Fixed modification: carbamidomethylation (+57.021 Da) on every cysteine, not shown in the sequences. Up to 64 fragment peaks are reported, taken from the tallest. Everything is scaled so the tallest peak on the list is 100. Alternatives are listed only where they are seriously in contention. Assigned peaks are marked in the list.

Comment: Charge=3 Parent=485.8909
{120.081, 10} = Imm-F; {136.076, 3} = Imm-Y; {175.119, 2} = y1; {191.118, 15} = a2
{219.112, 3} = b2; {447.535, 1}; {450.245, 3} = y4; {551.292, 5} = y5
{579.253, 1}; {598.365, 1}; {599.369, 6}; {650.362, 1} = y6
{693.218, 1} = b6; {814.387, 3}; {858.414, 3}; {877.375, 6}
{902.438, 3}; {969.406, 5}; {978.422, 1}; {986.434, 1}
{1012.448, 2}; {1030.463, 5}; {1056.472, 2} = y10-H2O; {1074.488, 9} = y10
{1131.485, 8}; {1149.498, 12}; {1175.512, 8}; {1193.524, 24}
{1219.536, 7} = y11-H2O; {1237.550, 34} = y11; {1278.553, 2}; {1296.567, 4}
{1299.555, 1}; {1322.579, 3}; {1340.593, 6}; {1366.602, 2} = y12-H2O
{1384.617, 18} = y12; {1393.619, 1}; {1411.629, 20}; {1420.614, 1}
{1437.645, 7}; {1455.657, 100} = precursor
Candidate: AFYGDTLVTGFAR and a calcium ion in place of two protons (+37.947 Da), position not fixed by the fragments - 0.90
From protein: Methylcrotonoyl-CoA carboxylase beta chain, mitochondrial (MCCC2, Q9HCC0) | Taxon: Homo sapiens | Neutral mass: 1454.651 Da

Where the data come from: The sample was taken from Homo sapiens. Affinity purification-mass spectrometry of Twin-Strep-tagged PD-1 expressed in Jurkat T cells to define the PD-1 interactome after contact with Raji B cells, with or without PD-L1 and the superantigen SEE. Cells were lysed before or 2 and 5 min after contact, with untagged PD-1 Jurkat cells as specificity controls, in three biological replicates. The runs here are peak lists from data-dependent runs used for spectral library building. The sample: strain: Jurkat T cells with Raji B cells; material: cell lysate; extract: Strep-Tactin affinity purification of PD-1 complexes. Proteolysis: trypsin. Instrument used: Orbitrap Fusion Lumos. Processing: isotope clusters collapsed and converted to charge 1; other peaks left as measured.